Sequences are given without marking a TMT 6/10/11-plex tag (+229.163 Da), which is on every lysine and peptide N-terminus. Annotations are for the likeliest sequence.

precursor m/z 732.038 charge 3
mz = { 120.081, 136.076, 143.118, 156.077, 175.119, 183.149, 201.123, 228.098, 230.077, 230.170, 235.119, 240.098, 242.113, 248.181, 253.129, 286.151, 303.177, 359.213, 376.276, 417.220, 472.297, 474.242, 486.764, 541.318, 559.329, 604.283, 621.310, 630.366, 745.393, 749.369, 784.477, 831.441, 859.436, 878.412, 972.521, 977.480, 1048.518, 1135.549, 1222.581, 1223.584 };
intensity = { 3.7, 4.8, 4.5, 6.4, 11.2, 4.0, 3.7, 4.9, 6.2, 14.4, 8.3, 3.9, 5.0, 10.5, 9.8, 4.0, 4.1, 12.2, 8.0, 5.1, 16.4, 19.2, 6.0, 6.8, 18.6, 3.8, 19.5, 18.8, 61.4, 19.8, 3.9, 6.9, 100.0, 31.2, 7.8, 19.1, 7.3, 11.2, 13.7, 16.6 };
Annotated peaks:
y(1): 175.119
y(2): 303.177
y(3): 417.220
y(4): 474.242
y(5): 621.310
y(6): 749.369
y(7): 878.412
y(8): 977.480
y(9): 1048.518
y(10): 1135.549
y(11): 1222.581
b(1): 359.213
b(2): 472.297
b(3): 559.329
b(4): 630.366
b(5): 745.393
b(6): 859.436
b(7): 972.521
y(2)-NH3: 286.151
y(5)-NH3: 604.283
b(3)-H2O: 541.318
a(6): 831.441
int. IS: 201.123
int. DN: 230.077
immonium F: 120.081
cleaved tag: 230.170
y(11) isotope: 1223.584
Best candidate: EISADNISSAVEQFGNQR (confident)
Modified residues: only the fixed ones | Calculated monoisotopic mass: 2193.0865 Da | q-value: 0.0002 | From protein: GEO07882p1 (dHYPK, Q9VFN9) | Taxon: Drosophila melanogaster | Residues whose order the peaks leave open: none

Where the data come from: The biological source of the sample is Drosophila melanogaster. Conditions of this sample: run type: fraction series; strain: w1118; material: thorax (skeletal muscle), male; mixed conditions: age 1 week and 8 weeks; fraction: 15. Cleaved with trypsin. Run on Orbitrap Fusion, fragmented with HCD.